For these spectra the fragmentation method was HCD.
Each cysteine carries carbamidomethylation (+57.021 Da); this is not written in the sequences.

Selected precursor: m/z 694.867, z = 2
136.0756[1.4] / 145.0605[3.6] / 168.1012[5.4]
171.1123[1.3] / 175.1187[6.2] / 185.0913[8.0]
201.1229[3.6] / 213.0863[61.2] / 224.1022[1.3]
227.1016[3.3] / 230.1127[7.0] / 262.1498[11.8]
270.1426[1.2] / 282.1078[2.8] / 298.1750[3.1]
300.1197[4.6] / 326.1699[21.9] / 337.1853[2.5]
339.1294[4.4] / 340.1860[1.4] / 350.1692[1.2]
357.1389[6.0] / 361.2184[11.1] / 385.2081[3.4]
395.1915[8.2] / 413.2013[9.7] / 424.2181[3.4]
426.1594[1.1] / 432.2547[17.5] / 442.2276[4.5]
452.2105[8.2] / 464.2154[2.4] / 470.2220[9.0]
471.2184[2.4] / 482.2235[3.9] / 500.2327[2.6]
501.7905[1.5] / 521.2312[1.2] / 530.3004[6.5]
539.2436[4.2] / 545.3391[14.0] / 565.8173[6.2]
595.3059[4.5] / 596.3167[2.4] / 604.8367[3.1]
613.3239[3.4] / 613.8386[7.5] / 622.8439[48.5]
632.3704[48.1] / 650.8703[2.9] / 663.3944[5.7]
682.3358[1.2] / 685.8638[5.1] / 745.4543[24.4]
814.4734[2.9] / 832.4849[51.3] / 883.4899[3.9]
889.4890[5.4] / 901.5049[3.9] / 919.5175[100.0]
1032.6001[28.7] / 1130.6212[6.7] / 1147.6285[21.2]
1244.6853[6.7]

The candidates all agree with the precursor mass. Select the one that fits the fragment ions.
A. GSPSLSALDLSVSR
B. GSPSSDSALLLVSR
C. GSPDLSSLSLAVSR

C: GSPDLSSLSLAVSR. In terms of matched b and y ions, the counts are 8 for A, 7 for B and 16 for C.

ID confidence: 90%
Assignments:
145.0605 b2
171.1123 AV internal
175.1187 y1
185.0913 SP internal
201.1229 LS internal
213.0863 PD internal
224.1022 b3-H2O
262.1498 y2
282.1078 SPD-H2O internal
300.1197 SPD internal
326.1699 PDL internal
339.1294 b4-H2O
357.1389 b4
361.2184 y3
413.2013 SPDL internal
432.2547 y4
442.2276 a5
452.2105 b5-H2O
470.2220 b5
500.2327 PDLSS internal
539.2436 b6-H2O
545.3391 y5
613.8386 y12-H2O++
622.8439 y12++
632.3704 y6
685.8638 p-H2O++
745.4543 y7
814.4734 y8-H2O
832.4849 y8
901.5049 y9-H2O
919.5175 y9
1032.6001 y10
1147.6285 y11
1244.6853 y12